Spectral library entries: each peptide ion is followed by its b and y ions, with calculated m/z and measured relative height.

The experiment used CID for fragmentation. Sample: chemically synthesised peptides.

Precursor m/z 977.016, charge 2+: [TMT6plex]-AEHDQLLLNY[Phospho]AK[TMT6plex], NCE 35
301.2073	70	b_1
376.2757	420	y_1
430.2499	230	b_2
447.3128	110	y_2
515.7804	10	y_6^2
567.3088	150	b_3
572.3224	40	y_7^2
575.3269	10	b_8^2
632.3484	10	b_9^2
636.3517	30	y_8^2
682.3358	999	b_4
690.3425	120	y_3
693.8652	40	y_9^2
753.8632	40	b_10^2
762.3947	50	y_10^2
789.3818	70	b_11^2
804.3854	410	y_4
810.3943	250	b_5
826.9160	40	y_11^2
917.4695	450	y_5
923.4784	709	b_6
1030.5536	350	y_6
1036.5625	390	b_7
1143.6376	220	y_7
1149.6465	270	b_8
1263.6895	130	b_9
1271.6962	30	y_8
1386.7231	170	y_9
1506.7191	90	b_10
1523.7821	130	y_10
1577.7562	180	b_11
1652.8247	20	y_11

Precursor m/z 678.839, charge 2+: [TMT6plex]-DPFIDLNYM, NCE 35
313.1216	333	y_2
345.1971	133	b_1
427.1646	200	y_3
540.2487	133	y_4
589.3184	266	b_3
655.2756	333	y_5
702.4024	732	b_4
768.3597	67	y_6
817.4293	400	b_5
930.5134	599	b_6
1012.4808	67	y_8
1044.5563	999	b_7

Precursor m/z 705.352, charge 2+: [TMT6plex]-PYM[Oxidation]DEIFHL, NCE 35
269.1608	237	y_2
416.2292	131	y_3
529.3133	53	y_4
637.3217	26	b_3
639.8049	841	b_8^2
658.3559	158	y_5
752.3486	184	b_4
881.3912	210	b_5
994.4753	473	b_6
1141.5437	999	b_7

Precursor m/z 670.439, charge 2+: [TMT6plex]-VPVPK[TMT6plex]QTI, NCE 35
329.2386	390	b_1
408.2631	30	y_5^2
426.2914	20	b_2
490.3389	20	b_5^2
506.3236	30	y_7^2
525.3598	100	b_3
554.3682	50	b_6^2
604.8920	70	b_7^2
815.5188	260	y_5
914.5872	10	y_6
1011.6400	999	y_7

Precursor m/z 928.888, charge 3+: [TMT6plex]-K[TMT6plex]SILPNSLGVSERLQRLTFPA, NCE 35
337.7337	46	b_2^2
394.2757	209	b_3^2
450.8178	279	b_4^2
499.3441	46	b_5^2
551.3300	441	y_9^2
556.3656	163	b_6^2
587.4281	279	b_1
599.8817	186	b_7^2
615.8513	23	y_10^2
656.4236	116	b_8^2
659.3673	46	y_11^2
674.4601	139	b_2
684.9344	488	b_9^2
704.4090	70	y_6
708.9016	46	y_12^2
734.4686	116	b_10^2
737.4122	186	y_13^2
777.9846	163	b_11^2
787.5442	302	b_3
793.9543	139	y_14^2
832.4676	186	y_7
837.4703	186	y_15^2
842.5059	813	b_12^2
894.4918	46	y_16^2
900.6282	511	b_4
943.0181	186	y_17^2
945.5516	186	y_8
977.0985	46	b_14^2
997.6810	46	b_5
999.5602	279	y_18^2
1041.1278	116	b_15^2
1056.1022	139	y_19^2
1099.6183	999	y_20^2
1101.6527	139	y_9
1111.7240	139	b_6
1119.1783	70	b_16^2
1175.7203	46	b_17^2
1198.7560	93	b_7
1226.2443	46	b_18^2
1230.6953	23	y_10
1299.7784	23	b_19^2
1311.8401	70	b_8
1317.7274	46	y_11
1368.8615	46	b_9
1467.9299	46	b_10
1473.8173	23	y_13
1684.0045	116	b_12

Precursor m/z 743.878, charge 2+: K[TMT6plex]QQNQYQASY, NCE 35
269.1132	20	y_2
340.1503	20	y_3
428.7455	20	b_5^2
468.2089	40	y_4
486.3238	60	b_2
510.2772	30	b_6^2
574.3065	110	b_7^2
609.8251	360	b_8^2
614.3823	60	b_3
631.2722	100	y_5
653.3411	999	b_9^2
728.4252	70	b_4
856.4838	100	b_5
873.3737	20	y_7
1001.4323	30	y_8
1019.5472	130	b_6
1147.6057	80	b_7
1218.6428	10	b_8

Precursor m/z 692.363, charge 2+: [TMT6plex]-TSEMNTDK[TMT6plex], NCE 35
331.2179	90	b_1
376.2757	769	y_1
418.2499	60	b_2
419.2205	10	y_5^2
491.3027	90	y_2
547.2925	190	b_3
592.3503	80	y_3
678.3330	110	b_4
706.3933	110	y_4
792.3759	90	b_5
837.4338	230	y_5
893.4236	50	b_6
966.4764	70	y_6
1008.4506	999	b_7
1053.5084	180	y_7

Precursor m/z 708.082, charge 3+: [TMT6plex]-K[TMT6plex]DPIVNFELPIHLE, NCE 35
261.1445	22	y_2
294.2177	22	b_1^2
351.7312	786	b_2^2
398.2034	112	y_3
456.7996	67	b_4^2
506.3338	101	b_5^2
563.3552	112	b_6^2
587.4281	22	b_1
605.8270	11	y_10^2
608.3402	112	y_5
636.8895	146	b_7^2
701.4108	79	b_8^2
721.4243	45	y_6
757.9528	999	b_9^2
806.4792	213	b_10^2
850.4669	45	y_7
863.0212	842	b_11^2
912.5919	11	b_4
931.5507	56	b_12^2
997.5353	11	y_8
1011.6603	22	b_5
1111.5782	22	y_9
1210.6466	11	y_10
1420.7834	157	y_12

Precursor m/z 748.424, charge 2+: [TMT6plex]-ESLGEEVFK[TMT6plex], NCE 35
359.2128	490	b_1
376.2757	460	y_1
446.2448	490	b_2
523.3442	799	y_2
559.3289	460	b_3
616.3503	390	b_4
622.4125	649	y_3
751.4551	90	y_4
874.4355	849	b_6
880.4977	210	y_5
937.5192	999	y_6
973.5040	609	b_7
1050.6033	320	y_7
1120.5724	410	b_8
1137.6353	729	y_8

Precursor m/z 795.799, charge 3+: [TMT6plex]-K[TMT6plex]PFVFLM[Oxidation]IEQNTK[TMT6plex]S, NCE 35
294.2177	22	b_1^2
416.2783	55	b_3^2
463.3078	133	y_2
465.8125	144	b_4^2
524.7955	11	y_7^2
539.3467	377	b_5^2
564.3555	211	y_3
587.4281	144	b_1
595.8887	444	b_6^2
598.3131	55	y_8^2
654.8552	11	y_9^2
669.4064	999	b_7^2
678.3984	455	y_4
684.4809	89	b_2
725.9485	655	b_8^2
728.3894	33	y_10^2
777.9236	111	y_11^2
806.4570	222	y_5
831.5493	33	b_3
854.4990	411	b_10^2
899.9842	44	y_13^2
911.5205	255	b_11^2
930.6177	122	b_4
935.4995	400	y_6
962.0444	78	b_12^2
1048.5836	189	y_7
1077.6862	111	b_5
1190.7701	100	b_6
1195.6190	67	y_8
1308.7031	22	y_9
1337.8055	44	b_7
1450.8896	22	b_8
1455.7715	11	y_10
1579.9323	11	b_9

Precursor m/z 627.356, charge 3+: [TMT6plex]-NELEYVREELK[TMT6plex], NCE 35
188.6415	10	y_1^2
344.2131	100	b_1
376.2757	360	y_1
473.2557	360	b_2
489.3598	589	y_2
501.8109	70	y_6^2
567.3113	300	b_7^2
583.3425	999	y_7^2
586.3398	180	b_3
618.4024	290	y_3
631.8326	50	b_8^2
696.3538	470	b_9^2
704.4059	380	y_9^2
715.3824	899	b_4
747.4450	440	y_4
752.8959	80	b_10^2
768.9272	140	y_10^2
878.4457	390	b_5
903.5461	10	y_5
977.5141	180	b_6

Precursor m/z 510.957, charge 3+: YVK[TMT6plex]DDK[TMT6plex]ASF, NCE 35
166.0863	110	y_1
253.1183	180	y_2
263.1390	120	b_2
310.7021	140	b_3^2
324.1554	50	y_3
341.2103	10	y_4^2
368.2156	120	b_4^2
398.7238	50	y_5^2
425.7290	80	b_5^2
456.2372	579	y_6^2
604.3580	639	b_6^2
620.3969	170	b_3
634.8661	999	y_7^2
639.8765	989	b_7^2
681.4133	130	y_4
683.3926	270	b_8^2
684.4004	130	y_8^2
735.4238	50	b_4
796.4402	80	y_5
850.4508	20	b_5
911.4672	40	y_6

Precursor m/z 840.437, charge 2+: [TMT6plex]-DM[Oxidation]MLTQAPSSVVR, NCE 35
345.1971	333	b_1
644.3726	999	y_6
715.4097	666	y_7
944.5160	333	y_9
1036.5005	333	b_7